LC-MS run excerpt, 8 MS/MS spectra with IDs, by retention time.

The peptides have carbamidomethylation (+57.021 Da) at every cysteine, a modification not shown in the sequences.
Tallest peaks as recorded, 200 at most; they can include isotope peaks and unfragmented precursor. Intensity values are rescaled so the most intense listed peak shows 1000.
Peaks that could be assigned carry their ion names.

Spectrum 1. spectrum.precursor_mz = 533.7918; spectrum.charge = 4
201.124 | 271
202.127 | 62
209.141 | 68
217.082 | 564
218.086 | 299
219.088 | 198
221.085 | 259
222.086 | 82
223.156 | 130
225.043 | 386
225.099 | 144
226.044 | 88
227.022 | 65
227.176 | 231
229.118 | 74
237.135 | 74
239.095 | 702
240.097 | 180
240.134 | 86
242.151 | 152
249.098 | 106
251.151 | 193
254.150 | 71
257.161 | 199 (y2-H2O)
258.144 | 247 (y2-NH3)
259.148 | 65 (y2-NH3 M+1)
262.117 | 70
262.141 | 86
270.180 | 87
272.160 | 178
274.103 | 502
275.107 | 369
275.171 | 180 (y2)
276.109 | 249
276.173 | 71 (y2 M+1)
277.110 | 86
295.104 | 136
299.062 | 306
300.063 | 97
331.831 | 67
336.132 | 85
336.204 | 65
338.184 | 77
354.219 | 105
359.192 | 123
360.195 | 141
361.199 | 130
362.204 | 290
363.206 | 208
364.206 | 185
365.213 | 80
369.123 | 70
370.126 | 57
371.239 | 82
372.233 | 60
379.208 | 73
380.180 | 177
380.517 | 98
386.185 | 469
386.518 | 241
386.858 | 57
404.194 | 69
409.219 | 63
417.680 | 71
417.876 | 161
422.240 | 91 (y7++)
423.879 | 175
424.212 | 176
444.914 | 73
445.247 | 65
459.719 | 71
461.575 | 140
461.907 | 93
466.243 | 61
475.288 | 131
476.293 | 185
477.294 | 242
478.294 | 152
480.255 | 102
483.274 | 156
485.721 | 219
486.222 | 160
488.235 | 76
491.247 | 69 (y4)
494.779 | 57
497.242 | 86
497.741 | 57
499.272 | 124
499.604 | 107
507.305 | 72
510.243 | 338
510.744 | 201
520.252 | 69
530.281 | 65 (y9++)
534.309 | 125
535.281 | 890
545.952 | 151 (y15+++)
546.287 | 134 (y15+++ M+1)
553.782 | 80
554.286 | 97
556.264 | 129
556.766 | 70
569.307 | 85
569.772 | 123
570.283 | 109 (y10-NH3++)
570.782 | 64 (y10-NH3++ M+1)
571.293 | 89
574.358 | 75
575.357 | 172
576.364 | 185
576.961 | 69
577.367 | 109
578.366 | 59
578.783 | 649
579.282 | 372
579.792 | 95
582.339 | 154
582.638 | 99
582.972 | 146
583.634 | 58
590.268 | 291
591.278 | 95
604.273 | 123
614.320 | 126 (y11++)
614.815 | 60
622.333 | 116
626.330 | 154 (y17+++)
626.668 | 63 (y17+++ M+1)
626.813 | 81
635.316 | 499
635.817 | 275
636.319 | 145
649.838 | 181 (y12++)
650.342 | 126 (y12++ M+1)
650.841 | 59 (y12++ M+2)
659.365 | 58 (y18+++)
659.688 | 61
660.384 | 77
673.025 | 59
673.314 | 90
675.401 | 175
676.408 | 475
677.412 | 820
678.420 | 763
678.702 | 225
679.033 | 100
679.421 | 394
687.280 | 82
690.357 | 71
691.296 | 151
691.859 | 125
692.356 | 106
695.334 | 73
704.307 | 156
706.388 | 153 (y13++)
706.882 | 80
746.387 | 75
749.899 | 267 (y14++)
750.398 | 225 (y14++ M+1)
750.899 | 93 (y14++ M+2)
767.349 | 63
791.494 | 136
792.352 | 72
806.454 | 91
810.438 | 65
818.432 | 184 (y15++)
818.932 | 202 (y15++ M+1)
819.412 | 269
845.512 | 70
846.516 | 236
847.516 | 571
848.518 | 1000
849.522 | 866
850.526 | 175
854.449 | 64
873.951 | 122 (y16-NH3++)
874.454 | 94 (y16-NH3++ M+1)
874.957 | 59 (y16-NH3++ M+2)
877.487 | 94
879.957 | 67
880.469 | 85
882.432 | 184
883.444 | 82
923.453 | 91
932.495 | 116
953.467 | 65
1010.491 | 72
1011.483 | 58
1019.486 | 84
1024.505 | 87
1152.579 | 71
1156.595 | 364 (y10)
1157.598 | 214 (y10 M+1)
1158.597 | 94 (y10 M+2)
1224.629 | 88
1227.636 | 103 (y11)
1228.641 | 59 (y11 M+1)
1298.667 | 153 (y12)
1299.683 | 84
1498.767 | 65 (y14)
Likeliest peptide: VGVIQHSIAAPTDRPVSEQK - probable
PTMs: none; Calculated mass: 2131.1386 Da; Taxon: Galleria mellonella

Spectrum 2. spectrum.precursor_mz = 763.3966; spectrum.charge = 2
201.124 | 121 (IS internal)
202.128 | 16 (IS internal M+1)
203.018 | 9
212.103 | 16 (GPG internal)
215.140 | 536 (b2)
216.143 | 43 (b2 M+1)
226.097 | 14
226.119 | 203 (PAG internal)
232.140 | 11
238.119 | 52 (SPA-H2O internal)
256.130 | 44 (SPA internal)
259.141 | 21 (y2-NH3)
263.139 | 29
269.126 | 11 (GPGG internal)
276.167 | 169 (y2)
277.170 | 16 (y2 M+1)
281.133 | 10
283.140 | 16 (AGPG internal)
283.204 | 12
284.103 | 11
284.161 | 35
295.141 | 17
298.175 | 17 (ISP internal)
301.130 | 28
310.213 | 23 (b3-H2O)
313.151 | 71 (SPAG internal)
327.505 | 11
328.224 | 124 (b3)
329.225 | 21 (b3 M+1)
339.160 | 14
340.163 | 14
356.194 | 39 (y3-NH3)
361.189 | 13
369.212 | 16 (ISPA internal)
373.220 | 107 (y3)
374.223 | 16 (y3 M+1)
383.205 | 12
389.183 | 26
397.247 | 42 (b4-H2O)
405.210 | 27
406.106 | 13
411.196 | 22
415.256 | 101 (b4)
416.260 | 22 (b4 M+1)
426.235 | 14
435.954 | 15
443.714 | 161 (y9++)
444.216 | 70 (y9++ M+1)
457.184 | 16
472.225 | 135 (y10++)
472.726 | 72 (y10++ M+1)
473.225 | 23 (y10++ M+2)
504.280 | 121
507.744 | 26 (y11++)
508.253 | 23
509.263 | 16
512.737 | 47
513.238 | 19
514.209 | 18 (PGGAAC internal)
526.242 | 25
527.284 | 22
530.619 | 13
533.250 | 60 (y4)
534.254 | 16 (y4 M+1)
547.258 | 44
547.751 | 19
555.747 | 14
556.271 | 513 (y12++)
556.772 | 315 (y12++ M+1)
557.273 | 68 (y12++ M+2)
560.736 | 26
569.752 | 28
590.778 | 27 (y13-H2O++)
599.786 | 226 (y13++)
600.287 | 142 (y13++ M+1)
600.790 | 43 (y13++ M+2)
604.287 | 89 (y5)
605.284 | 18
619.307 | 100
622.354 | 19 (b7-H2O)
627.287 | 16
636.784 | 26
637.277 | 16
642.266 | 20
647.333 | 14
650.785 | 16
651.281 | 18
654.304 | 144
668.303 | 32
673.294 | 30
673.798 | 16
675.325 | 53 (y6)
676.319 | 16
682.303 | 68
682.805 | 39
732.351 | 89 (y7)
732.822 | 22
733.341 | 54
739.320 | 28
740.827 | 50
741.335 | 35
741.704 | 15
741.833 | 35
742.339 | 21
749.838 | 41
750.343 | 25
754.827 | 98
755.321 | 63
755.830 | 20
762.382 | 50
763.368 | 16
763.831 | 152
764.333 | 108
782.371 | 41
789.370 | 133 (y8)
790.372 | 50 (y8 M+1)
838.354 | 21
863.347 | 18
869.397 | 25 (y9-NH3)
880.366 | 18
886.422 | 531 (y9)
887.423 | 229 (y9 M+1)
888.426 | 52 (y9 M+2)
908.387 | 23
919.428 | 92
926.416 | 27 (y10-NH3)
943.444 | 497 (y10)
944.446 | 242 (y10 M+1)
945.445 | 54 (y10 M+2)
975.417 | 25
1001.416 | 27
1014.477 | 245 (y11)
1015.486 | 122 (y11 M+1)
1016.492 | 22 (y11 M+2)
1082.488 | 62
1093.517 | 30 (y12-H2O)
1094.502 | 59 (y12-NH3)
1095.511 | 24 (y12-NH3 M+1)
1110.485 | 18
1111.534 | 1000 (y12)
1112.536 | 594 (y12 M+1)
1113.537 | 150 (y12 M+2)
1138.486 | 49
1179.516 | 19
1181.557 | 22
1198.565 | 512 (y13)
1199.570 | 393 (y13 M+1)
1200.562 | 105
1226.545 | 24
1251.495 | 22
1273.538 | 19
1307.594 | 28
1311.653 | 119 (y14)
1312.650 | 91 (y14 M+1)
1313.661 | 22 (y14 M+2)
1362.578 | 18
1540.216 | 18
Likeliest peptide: TLISPAGPGGAACPTR - confident
PTMs: only the fixed ones; Calculated mass: 1524.7719 Da; Taxon: Galleria mellonella

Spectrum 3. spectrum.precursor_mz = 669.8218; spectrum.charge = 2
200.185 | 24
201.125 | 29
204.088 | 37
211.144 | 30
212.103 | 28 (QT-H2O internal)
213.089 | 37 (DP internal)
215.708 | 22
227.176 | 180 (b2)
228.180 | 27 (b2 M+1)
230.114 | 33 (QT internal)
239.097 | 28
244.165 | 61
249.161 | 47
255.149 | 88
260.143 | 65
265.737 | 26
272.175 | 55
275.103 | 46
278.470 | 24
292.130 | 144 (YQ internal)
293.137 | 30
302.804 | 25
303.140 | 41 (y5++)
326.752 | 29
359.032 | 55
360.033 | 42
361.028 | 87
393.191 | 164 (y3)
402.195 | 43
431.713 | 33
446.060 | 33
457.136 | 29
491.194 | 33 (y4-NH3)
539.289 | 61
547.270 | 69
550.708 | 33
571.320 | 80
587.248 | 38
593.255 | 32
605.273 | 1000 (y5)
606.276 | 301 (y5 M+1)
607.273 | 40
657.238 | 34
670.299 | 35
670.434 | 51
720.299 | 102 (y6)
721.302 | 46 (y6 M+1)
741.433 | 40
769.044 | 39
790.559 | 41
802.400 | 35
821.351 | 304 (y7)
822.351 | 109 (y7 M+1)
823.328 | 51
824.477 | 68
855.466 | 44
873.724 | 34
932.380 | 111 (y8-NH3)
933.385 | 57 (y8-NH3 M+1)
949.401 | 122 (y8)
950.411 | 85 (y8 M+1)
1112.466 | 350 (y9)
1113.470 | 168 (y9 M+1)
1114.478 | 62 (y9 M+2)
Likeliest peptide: LIYQTDPDMSR - confident
PTMs: none; Calculated mass: 1337.6286 Da; Taxon: Galleria mellonella

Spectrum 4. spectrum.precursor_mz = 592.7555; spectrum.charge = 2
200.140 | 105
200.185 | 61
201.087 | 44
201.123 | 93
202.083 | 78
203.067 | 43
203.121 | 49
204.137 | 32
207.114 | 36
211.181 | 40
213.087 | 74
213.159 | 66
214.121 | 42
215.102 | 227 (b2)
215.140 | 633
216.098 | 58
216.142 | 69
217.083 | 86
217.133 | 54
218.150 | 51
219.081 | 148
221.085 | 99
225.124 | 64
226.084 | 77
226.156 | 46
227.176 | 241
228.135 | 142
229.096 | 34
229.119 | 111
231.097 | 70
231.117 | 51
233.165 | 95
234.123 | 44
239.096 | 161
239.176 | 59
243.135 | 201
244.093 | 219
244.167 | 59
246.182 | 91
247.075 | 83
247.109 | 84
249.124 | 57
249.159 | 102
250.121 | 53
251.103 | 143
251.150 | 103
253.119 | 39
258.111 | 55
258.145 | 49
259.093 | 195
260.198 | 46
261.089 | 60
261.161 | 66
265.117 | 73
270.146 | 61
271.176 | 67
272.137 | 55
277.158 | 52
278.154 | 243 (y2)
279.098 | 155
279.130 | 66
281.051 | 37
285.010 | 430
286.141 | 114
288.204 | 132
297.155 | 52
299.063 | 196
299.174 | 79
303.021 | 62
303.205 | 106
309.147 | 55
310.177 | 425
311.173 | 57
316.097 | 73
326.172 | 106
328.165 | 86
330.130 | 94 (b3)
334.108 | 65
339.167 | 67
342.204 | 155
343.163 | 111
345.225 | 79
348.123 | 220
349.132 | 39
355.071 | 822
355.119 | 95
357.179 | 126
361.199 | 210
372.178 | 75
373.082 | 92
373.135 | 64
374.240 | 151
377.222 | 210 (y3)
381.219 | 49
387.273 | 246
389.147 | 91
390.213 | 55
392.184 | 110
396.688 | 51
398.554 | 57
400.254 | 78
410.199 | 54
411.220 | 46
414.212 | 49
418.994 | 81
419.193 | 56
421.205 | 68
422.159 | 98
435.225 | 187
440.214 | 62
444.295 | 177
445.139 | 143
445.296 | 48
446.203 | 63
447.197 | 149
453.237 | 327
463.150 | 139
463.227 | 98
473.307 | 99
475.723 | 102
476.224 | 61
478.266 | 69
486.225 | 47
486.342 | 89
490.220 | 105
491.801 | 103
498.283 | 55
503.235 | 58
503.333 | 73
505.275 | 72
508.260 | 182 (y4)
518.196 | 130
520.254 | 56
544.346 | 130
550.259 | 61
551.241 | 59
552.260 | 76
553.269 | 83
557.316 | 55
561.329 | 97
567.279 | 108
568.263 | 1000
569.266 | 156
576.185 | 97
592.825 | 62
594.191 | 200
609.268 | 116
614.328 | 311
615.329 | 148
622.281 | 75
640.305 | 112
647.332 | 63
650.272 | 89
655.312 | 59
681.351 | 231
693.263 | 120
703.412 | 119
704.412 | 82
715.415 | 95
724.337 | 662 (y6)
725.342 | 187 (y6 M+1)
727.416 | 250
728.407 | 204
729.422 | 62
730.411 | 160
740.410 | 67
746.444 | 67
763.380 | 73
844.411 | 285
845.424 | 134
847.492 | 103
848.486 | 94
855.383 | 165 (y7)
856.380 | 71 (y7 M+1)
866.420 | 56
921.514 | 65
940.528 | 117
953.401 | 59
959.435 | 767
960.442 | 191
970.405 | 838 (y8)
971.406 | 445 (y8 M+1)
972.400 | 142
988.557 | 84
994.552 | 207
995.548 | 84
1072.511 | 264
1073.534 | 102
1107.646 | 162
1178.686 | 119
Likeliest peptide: DVDMSEMVMK - probable
PTMs: none; Calculated mass: 1183.4923 Da

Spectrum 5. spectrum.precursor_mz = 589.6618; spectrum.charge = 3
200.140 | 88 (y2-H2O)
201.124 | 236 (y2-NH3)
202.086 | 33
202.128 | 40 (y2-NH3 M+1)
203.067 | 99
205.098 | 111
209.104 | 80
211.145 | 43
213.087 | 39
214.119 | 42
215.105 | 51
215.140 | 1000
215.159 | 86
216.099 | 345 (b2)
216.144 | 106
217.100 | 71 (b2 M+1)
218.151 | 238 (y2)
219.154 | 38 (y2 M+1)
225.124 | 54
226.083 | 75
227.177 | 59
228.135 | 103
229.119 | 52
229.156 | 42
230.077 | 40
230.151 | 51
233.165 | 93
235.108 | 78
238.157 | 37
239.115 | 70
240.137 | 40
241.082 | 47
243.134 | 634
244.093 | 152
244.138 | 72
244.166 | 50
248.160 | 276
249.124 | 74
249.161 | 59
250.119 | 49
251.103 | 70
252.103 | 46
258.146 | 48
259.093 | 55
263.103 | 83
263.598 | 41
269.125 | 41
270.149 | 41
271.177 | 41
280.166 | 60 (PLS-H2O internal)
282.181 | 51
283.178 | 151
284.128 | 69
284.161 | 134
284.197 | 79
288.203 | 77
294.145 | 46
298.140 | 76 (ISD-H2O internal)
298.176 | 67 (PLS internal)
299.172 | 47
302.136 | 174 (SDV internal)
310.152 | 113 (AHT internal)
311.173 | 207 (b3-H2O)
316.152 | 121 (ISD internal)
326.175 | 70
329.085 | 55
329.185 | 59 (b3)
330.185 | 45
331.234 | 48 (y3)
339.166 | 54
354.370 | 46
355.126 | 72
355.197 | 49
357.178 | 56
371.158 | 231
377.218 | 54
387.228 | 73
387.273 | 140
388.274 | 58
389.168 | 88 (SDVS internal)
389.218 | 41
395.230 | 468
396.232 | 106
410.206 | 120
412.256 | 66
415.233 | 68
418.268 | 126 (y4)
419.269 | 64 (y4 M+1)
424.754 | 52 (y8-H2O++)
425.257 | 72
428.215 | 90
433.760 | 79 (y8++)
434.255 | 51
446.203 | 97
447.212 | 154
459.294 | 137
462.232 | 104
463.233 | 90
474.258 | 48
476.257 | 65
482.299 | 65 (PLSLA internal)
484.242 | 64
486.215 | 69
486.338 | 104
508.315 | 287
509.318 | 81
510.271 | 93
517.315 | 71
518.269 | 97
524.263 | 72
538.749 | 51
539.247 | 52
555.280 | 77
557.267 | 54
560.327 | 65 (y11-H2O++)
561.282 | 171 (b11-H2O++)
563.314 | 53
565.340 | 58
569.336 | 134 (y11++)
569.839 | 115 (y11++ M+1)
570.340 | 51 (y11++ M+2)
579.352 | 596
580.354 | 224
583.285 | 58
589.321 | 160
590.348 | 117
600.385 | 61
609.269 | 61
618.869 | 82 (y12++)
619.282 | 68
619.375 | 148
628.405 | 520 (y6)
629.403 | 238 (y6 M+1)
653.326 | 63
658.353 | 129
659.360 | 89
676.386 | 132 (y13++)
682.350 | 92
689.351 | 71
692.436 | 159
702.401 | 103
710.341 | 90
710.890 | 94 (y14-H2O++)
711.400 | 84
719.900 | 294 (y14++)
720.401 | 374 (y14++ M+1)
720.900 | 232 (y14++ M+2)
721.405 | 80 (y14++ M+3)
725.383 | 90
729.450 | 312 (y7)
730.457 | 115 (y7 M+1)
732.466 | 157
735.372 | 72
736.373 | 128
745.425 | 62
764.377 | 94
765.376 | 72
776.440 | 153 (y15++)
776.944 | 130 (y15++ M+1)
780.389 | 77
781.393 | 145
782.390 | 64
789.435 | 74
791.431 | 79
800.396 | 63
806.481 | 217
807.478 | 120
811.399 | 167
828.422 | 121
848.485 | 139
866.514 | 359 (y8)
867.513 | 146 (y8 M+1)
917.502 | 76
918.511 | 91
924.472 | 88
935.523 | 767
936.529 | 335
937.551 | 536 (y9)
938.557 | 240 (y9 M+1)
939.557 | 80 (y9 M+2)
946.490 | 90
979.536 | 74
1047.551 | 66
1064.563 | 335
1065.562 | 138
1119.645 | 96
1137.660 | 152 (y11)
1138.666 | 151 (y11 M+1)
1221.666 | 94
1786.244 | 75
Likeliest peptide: NTISDVSIAHTPLSLAK - confident
PTMs: none; Calculated mass: 1765.9574 Da; Taxon: Galleria mellonella

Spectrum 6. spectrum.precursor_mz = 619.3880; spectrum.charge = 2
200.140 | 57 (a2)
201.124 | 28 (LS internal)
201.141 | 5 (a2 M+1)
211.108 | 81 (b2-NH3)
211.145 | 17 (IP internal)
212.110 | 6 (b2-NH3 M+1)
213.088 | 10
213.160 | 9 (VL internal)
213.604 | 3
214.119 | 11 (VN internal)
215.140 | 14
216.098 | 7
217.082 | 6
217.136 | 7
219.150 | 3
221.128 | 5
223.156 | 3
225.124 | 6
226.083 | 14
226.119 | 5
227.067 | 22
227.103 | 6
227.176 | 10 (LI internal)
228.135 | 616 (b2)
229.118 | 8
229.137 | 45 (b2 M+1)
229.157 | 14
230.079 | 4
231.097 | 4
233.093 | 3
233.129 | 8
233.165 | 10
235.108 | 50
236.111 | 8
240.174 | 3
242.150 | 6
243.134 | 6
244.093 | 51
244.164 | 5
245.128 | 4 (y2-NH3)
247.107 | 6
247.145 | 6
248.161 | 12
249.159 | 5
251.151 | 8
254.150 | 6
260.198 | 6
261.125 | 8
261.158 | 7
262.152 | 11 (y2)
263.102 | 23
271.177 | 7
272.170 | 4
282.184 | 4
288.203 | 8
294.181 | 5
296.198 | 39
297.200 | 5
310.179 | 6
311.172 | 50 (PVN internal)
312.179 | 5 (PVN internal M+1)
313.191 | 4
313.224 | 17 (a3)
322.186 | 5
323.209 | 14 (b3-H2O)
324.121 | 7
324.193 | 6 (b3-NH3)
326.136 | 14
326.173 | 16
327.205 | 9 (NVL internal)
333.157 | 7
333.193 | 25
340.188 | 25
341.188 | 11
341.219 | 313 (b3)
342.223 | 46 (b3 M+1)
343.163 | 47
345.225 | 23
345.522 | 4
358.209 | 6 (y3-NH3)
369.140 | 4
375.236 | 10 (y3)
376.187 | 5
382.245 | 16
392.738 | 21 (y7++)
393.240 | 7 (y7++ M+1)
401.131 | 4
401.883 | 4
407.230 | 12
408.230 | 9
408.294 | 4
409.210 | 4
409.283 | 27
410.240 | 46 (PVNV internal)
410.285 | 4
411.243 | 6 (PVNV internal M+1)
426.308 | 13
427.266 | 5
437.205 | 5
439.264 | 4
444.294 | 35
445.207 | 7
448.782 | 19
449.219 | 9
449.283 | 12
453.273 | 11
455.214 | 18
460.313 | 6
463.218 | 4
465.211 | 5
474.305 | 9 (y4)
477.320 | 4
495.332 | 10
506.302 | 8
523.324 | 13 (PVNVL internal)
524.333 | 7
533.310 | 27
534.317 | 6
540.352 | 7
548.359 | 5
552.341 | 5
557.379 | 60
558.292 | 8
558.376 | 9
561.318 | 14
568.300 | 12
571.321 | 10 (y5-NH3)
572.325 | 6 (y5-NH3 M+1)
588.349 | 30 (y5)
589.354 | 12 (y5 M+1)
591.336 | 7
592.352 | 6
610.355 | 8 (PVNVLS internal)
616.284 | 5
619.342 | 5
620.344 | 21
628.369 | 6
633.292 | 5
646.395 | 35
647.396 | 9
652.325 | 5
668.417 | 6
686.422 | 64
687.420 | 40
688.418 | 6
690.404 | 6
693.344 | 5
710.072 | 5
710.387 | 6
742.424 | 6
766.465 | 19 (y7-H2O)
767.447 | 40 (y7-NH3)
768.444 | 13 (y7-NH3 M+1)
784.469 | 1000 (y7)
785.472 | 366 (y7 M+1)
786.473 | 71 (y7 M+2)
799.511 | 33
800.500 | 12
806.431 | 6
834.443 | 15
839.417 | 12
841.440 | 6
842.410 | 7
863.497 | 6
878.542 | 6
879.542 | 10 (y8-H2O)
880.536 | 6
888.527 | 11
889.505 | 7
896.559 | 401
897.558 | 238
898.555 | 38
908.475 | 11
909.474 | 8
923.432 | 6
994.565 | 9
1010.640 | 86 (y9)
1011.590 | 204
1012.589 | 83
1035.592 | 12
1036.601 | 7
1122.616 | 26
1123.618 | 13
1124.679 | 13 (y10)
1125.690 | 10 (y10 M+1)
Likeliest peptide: INLIPVNVLSR - confident
PTMs: none; Calculated mass: 1236.7554 Da; Taxon: Galleria mellonella

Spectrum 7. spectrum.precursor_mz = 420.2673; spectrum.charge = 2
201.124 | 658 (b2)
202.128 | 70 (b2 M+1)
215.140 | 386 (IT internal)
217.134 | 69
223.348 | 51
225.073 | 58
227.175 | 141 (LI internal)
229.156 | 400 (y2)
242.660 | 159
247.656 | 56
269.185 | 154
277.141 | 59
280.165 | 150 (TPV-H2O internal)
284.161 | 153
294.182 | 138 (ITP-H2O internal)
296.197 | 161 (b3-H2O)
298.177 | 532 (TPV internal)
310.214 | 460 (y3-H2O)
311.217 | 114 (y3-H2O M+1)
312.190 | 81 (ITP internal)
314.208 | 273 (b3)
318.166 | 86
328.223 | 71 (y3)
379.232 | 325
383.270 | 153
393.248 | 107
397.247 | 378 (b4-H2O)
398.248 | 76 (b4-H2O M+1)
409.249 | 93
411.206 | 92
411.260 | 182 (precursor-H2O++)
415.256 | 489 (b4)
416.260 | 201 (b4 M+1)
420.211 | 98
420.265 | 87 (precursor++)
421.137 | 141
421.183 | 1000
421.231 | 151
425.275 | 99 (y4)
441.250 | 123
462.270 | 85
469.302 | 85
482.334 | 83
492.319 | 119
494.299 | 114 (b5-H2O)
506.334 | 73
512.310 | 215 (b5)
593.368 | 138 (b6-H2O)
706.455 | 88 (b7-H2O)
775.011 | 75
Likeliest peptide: SLITPVLP - confident
PTMs: none; Calculated mass: 838.5164 Da; Taxon: Galleria mellonella

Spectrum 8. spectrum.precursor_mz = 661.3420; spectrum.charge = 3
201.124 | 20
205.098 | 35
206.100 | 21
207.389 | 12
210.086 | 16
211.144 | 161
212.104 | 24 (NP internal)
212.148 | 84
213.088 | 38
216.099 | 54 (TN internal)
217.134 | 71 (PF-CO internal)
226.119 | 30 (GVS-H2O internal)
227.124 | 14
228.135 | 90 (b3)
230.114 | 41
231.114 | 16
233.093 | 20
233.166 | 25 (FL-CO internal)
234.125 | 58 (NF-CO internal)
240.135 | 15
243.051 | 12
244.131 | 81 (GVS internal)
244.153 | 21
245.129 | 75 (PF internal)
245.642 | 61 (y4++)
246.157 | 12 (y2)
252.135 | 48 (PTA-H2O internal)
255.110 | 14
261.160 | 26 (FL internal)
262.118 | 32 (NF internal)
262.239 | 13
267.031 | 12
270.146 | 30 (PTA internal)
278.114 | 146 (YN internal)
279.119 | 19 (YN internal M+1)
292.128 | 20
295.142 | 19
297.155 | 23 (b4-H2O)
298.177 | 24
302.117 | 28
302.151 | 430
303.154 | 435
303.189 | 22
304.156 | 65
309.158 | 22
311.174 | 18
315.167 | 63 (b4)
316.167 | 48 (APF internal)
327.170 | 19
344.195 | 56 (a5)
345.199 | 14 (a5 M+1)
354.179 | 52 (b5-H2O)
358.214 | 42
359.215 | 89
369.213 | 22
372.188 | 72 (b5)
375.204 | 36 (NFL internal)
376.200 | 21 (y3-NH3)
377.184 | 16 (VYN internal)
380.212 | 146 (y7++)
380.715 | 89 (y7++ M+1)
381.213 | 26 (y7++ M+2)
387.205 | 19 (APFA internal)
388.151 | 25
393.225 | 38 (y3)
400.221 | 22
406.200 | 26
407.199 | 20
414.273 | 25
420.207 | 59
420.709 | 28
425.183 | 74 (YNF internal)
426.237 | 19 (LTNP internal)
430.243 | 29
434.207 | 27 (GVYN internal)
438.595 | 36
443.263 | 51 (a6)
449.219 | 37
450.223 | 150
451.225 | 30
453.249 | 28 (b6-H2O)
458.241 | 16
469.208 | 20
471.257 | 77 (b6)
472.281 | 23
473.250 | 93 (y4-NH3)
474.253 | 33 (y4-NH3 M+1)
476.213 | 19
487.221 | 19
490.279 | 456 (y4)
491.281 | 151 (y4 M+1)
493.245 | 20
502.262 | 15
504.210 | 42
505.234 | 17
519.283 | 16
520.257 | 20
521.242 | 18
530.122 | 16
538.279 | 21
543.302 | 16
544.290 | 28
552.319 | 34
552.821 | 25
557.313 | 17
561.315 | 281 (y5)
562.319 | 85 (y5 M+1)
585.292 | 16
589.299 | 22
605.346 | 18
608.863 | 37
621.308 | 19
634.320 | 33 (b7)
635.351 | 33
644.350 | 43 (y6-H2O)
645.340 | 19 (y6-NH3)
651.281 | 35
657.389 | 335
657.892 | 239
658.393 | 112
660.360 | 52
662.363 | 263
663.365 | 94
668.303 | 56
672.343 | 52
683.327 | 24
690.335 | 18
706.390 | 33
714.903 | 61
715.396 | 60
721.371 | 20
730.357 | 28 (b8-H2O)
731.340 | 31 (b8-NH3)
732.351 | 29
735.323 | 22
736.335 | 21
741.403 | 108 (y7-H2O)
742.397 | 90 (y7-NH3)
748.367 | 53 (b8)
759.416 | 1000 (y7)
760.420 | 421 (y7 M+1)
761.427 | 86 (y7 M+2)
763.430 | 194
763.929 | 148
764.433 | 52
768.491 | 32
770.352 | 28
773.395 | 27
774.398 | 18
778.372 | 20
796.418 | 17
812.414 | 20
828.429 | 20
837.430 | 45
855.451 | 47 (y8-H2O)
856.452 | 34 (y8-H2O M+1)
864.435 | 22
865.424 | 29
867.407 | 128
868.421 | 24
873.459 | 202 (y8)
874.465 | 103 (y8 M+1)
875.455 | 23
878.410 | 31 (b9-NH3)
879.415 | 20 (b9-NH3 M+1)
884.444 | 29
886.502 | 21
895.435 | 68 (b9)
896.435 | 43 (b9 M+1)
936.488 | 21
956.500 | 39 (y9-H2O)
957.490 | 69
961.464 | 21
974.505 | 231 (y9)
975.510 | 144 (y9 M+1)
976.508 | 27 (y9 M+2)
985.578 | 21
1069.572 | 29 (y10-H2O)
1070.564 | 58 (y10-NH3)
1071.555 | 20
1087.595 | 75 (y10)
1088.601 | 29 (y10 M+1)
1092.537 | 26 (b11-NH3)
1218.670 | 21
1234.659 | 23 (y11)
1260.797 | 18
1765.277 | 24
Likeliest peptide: AGVSGVYNFLTNPTAPFAR - confident
PTMs: none; Calculated mass: 1981.0058 Da; Taxon: Galleria mellonella

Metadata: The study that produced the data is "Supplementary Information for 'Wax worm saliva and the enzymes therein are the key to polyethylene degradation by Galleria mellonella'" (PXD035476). The biological material was derived from Galleria mellonella. Digestion protease: trypsin. Instrument: Q Exactive HF.